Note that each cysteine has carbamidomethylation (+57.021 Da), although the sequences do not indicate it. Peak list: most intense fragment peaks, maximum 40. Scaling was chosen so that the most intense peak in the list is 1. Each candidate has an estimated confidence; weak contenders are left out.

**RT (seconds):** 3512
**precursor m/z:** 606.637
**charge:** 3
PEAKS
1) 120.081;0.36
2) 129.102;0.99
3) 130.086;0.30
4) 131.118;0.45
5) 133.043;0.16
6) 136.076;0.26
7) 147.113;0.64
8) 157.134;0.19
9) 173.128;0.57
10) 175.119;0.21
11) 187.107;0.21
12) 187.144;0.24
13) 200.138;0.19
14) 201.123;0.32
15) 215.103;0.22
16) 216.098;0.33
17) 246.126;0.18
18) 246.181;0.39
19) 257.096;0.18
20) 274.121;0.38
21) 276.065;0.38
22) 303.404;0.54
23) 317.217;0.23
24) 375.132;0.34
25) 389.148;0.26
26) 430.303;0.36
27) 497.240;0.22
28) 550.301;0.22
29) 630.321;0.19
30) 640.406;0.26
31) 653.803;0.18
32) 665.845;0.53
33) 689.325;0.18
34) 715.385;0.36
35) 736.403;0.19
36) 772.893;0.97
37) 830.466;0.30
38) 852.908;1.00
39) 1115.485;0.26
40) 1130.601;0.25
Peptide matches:
1) ICDVAEGDKADVDIAVK (0.99)
Mods: only the fixed ones; Calculated monoisotopic mass: 1816.8877 Da; Intensity explained: 63%; Neutral mass: 1816.889 Da
Matched peaks: 852.908 y16 2+; 129.102 y1-H2O; 772.893 y15 2+; 147.113 y1; 665.845 y13 2+; 246.181 y2; 276.065 int. CD; 274.121 b2; 430.303 y4; 715.385 y14 2+; 375.132 int. CDV; 830.466 y8; 130.086 y1-NH3; 389.148 b3; 1130.601 y11; 317.217 y3; 215.103 int. DV; 187.107 int. DV-CO; 200.138 int. KA; 630.321 y12 2+; 246.126 a2; 133.043 imm. C(cam)

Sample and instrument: The protease here was trypsin. The experiment used HCD for fragmentation.